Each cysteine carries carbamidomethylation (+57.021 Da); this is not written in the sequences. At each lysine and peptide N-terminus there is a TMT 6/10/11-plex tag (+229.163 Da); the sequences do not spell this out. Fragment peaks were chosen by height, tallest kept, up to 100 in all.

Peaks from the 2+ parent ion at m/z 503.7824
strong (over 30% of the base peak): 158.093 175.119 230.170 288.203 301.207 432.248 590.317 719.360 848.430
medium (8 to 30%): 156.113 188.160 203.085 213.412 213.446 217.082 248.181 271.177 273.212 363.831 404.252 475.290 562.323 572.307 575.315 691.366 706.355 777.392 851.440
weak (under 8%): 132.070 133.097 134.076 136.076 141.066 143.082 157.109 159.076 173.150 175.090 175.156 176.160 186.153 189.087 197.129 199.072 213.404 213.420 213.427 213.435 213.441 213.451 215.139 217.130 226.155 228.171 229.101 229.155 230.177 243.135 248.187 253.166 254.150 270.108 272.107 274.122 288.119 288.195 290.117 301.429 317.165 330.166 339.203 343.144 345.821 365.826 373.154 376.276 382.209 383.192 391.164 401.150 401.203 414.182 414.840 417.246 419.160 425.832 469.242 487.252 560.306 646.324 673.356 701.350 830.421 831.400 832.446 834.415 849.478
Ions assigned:
175.119 → y1
288.203 → y2
417.246 → y3
575.315 → y5
706.355 → y6
301.207 → b1
432.248 → b2
590.317 → b4
719.360 → b5
832.446 → b6
157.109 → y1-H2O
158.093 → y1-NH3
271.177 → y2-NH3
487.252 → y4-NH3
572.307 → b4-H2O
701.350 → b5-H2O
273.212 → a1
404.252 → a2
475.290 → a3
562.323 → a4
691.366 → a5
141.066 → int. AS-H2O
159.076 → int. AS
175.090 → int. MA-CO
189.087 → int. SE-CO
199.072 → int. SE-H2O
203.085 → int. MA
215.139 → int. EL-CO
217.082 → int. SE
243.135 → int. EL
270.108 → int. ASE-H2O
272.107 → int. MAS-H2O
288.119 → int. ASE
290.117 → int. MAS
330.166 → int. SEL
401.203 → int. ASEL
419.160 → int. MASE
230.170 → intact tag
Peptide call: AMASELR (very likely, 85%)
PTMs: only the fixed ones | Precursor error: +2.2 ppm | Cleavages seen: 5 of 6 | Measured neutral mass: 1005.550 Da | Stretches of unproven order: A3-S4

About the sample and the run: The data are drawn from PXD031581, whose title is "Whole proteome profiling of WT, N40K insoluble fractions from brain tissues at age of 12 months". The sample under study is from Mus musculus. Proteins were digested with trypsin. MS2 spectra: HCD, acquired on Q Exactive HF.